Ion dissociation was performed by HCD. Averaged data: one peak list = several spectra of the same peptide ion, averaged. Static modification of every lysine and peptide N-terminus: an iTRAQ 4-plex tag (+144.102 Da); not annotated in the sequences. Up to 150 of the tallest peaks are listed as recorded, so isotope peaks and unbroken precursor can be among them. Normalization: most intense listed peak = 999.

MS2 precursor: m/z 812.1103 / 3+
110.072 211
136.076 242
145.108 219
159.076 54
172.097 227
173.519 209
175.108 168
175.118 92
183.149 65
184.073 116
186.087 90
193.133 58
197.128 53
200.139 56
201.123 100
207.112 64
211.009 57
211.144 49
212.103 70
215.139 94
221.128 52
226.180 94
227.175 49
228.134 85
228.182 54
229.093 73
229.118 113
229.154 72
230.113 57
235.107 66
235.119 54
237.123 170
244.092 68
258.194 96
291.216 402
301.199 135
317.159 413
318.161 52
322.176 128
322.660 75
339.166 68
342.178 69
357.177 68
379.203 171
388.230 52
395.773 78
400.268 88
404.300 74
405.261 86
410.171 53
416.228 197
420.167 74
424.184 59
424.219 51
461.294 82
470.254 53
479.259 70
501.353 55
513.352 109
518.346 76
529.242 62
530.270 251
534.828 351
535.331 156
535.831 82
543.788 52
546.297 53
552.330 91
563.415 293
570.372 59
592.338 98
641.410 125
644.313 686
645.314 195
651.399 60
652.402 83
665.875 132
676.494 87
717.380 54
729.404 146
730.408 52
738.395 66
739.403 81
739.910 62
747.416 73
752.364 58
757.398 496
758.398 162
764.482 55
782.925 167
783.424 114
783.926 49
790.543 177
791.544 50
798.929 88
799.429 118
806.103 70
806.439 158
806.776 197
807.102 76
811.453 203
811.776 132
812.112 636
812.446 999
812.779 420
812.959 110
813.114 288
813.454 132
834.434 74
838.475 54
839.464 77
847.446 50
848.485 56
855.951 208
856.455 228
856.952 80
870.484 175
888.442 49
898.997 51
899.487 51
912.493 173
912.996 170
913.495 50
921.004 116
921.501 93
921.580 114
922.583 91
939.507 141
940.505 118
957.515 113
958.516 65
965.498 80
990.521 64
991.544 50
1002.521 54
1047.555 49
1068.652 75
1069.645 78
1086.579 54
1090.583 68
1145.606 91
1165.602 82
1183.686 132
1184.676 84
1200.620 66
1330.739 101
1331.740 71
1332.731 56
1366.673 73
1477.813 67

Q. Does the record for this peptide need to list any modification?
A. Nope.

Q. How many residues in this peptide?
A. Length: 17 residues.

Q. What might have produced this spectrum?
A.
- GDVNNLLSFFDFMNIKK	very strong, 99%

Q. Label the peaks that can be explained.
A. 291.216 [y1], 563.415 [y2], 676.494 [y3], 790.543 [y4], 395.773 [y4^2], 921.580 [y5], 461.294 [y5^2], 1068.652 [y6], 534.828 [y6^2], 1183.686 [y7], 592.338 [y7^2], 1330.739 [y8], 665.875 [y8^2], 1477.813 [y9], 739.403 [y9^2], 782.925 [y10^2], 839.464 [y11^2], 317.159 [b2], 416.228 [b3], 530.270 [b4], 644.313 [b5], 757.398 [b6], 870.484 [b7], 957.515 [b8], 1366.673 [b11], 939.507 [b8-H2O], 1086.579 [b9-H2O], 388.230 [a3], 729.404 [a6], 806.103 [parent-H2O^3], 806.439 [parent-NH3^3], 812.112 [parent^3], 200.139 [int NL-CO], 201.123 [int LS], 207.112 [int SF-CO], 227.175 [int LL], 228.134 [int NL], 229.093 [int NN], 235.107 [int SF], 342.178 [int NNL], 410.171 [int FFD], 145.108 [tag ion], 318.161 [b2 M+1], 535.331 [y6^2 M+1], 535.831 [y6^2 M+2], 645.314 [b5 M+1], 730.408 [a6 M+1], 739.910 [y9^2 M+1], 758.398 [b6 M+1], 783.424 [y10^2 M+1], 783.926 [y10^2 M+2], 791.544 [y4 M+1], 806.776 [parent-NH3^3 M+1], 807.102 [parent-NH3^3 M+2], 812.446 [parent^3 M+1], 812.779 [parent^3 M+2], 813.114 [parent^3 M+3], 922.583 [y5 M+1], 940.505 [b8-H2O M+1], 958.516 [b8 M+1], 1069.645 [y6 M+1], 1184.676 [y7 M+1], 1331.740 [y8 M+1], 1332.731 [y8 M+2]

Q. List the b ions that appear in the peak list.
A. b2, b3, b4, b5, b6, b7, b8 and b11.